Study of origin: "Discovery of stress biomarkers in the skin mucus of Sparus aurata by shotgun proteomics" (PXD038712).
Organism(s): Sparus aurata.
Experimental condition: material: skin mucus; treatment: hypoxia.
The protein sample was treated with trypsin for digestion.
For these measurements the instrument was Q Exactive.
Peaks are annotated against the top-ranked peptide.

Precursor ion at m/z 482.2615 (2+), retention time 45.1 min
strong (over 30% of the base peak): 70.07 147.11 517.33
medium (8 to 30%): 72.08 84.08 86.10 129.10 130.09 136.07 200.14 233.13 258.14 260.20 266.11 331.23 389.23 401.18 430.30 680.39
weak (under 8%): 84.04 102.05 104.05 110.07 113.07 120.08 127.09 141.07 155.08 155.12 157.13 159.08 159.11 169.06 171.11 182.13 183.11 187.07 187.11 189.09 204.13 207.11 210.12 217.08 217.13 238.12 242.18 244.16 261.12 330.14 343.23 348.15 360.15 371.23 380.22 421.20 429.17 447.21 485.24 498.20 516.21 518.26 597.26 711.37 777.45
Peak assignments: y1 +K = 147.11, y2 +I = 260.20, y3 +A = 331.23, y4 +V = 430.30, y5 +S = 517.33, y6 +Y = 680.39, y7 +P = 777.45, y7++ = 389.23, b2 +EG = 187.07, y1-H2O = 129.10, y1-NH3 = 130.09, y2-H2O = 242.18, y7-H2O++ = 380.22, b2-H2O = 169.06, b3-H2O = 266.11, b4-H2O = 429.17, b5-H2O = 516.21, a1 = 102.05, a2 = 159.08, internal GP-CO = 127.09, internal GP = 155.08, internal SV-CO = 159.11, internal VA = 171.11, internal SV = 187.11, internal PY-CO = 233.13, internal SVA = 258.14, internal PY = 261.12, internal PYS-H2O = 330.14, internal PYS = 348.15, internal SVAI = 371.23, internal YSVA = 421.20, internal PYSVA = 518.26, imm(P) = 70.07, imm(V) = 72.08, imm(E-H2O) = 84.04, imm(K-NH3) = 84.08, imm(L/I) = 86.10, imm(Y) = 136.07
Candidate: EGPYSVAIK [almost certain]
Modified residues: none
Chemical formula: C44H70N10O14
Bond coverage: 7 of 8
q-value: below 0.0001
Protein match: Filamin B (FLNB, A0A671XTP3)
Order not fixed by the main ion series: E1-G2